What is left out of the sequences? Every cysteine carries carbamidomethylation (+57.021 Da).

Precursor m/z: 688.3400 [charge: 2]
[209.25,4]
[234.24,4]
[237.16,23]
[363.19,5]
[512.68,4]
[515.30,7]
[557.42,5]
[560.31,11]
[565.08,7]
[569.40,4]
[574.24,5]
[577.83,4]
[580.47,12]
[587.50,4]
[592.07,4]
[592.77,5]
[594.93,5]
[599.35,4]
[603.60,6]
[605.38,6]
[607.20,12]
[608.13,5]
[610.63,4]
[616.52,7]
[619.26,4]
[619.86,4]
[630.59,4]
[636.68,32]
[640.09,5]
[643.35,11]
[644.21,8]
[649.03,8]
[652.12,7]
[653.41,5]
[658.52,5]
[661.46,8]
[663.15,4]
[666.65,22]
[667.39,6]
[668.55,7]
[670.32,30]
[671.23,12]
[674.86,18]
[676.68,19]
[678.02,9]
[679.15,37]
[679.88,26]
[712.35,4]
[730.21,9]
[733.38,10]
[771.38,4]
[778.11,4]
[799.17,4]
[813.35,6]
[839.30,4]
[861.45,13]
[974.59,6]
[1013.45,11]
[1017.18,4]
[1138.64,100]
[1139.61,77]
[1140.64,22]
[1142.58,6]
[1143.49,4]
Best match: GSQELQQELESK (prob. 0.99)
Mods: none
Chemical formula: C56H94N16O24
Theoretical neutral mass: 1374.6627 Da
Protein match: Uncharacterized protein (KP509_04G021100, A0A8T2UXX3)
Protein positions: 494-505
Measured neutral mass: 1374.665 Da
Residues whose order the peaks leave open: G1-S2, Q3-E4, E8-L9, S11-K12
Annotation:
[209.25,4] = none
[234.24,4] = y2
[237.16,23] = none
[363.19,5] = y3
[512.68,4] = none
[515.30,7] = b5
[557.42,5] = none
[560.31,11] = none
[565.08,7] = none
[569.40,4] = none
[574.24,5] = none
[577.83,4] = none
[580.47,12] = none
[587.50,4] = none
[592.07,4] = none
[592.77,5] = none
[594.93,5] = none
[599.35,4] = none
[603.60,6] = none
[605.38,6] = y5
[607.20,12] = none
[608.13,5] = none
[610.63,4] = none
[616.52,7] = y10++
[619.26,4] = none
[619.86,4] = none
[630.59,4] = none
[636.68,32] = none
[640.09,5] = none
[643.35,11] = b6
[644.21,8] = none
[649.03,8] = none
[652.12,7] = none
[653.41,5] = none
[658.52,5] = none
[661.46,8] = none
[663.15,4] = none
[666.65,22] = none
[667.39,6] = none
[668.55,7] = none
[670.32,30] = none
[671.23,12] = none
[674.86,18] = none
[676.68,19] = none
[678.02,9] = none
[679.15,37] = precursor-H2O++
[679.88,26] = none
[712.35,4] = none
[730.21,9] = none
[733.38,10] = y6
[771.38,4] = b7
[778.11,4] = none
[799.17,4] = none
[813.35,6] = none
[839.30,4] = none
[861.45,13] = y7
[974.59,6] = y8
[1013.45,11] = b9
[1017.18,4] = none
[1138.64,100] = none
[1139.61,77] = none
[1140.64,22] = none
[1142.58,6] = b10
[1143.49,4] = b10 isotope

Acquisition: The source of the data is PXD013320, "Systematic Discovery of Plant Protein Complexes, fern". The sample was prepared from Ceratopteris richardii. Sample conditions: run type: fraction series; material: frond extract; extract: native extract, size exclusion chromatography. The proteins had been digested by trypsin. Instrument = Orbitrap Fusion. Expect fragment mass errors of up to 0.5 m/z.